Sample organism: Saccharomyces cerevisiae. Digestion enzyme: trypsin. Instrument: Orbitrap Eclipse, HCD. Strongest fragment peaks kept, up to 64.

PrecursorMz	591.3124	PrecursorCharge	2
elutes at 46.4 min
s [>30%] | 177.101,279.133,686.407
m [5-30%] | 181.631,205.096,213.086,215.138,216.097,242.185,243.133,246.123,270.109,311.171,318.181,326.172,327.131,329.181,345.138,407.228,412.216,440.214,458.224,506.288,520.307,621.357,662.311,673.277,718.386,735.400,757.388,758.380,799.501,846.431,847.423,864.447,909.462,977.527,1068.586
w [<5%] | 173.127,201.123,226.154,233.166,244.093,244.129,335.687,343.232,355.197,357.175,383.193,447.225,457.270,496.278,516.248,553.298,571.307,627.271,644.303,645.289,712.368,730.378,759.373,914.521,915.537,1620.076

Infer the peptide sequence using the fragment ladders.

The precursor's neutral mass is 1180.610 Da, given m/z 591.3124 and charge 2+.

Starting from water plus a proton (19.018), the y series reads from the C-terminus:
y2 279.133: +260.115 = a gap that fits L/I + M(+15.99), or P + Y (order open)
y3 407.228: +128.095 = K
y4 520.307: +113.079 = L/I
y5 621.357: +101.050 = T
y6 735.400: +114.043 = N
y7 864.447: +129.047 = E
y8 977.527: +113.080 = L/I
What is left from the last y ion to MH+: 204.09 = a gap that fits F + G (order open)

b ladder from the N-terminus, baseline proton = 1.007:
b2 205.096: +204.089 = a gap that fits F + G (order open)
b3 318.181: +113.085 = L/I
b4 447.225: +129.044 = E
b6 662.311: +215.086 = a gap that fits N + T, or Q + S (order open)

Putting the steps together: (204.089 Da)LENTLK(260.115 Da). This is not a full sequence. I and L are not distinguished.

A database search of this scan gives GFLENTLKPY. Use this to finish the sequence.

The gap of 204.089 is GF, calculated 204.090.
The gap of 260.115 is PY, calculated 260.116.
Its calculated mass is 1180.613 Da, and the precursor gives 1180.610.

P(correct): 99%
Explained peaks: 177.101: a2 | 205.096: b2 | 215.138: int(TL) | 216.097: int(NT) | 226.154: int(KP) | 242.185: int(LK) | 243.133: int(LE) | 244.093: int(EN) | 279.133: y2 | 311.171: int(NTL-H2O) | 318.181: b3 | 327.131: int(ENT-H2O) | 329.181: int(NTL) | 343.232: int(TLK) | 345.138: int(ENT) | 357.175: int(LEN) | 407.228: y3 | 447.225: b4 | 458.224: int(LENT) | 520.307: y4 | 621.357: y5 | 644.303: b6-H2O | 645.289: b6-NH3 | 662.311: b6 | 735.400: y6 | 757.388: b7-H2O | 846.431: y7-H2O | 847.423: y7-NH3 | 864.447: y7 | 977.527: y8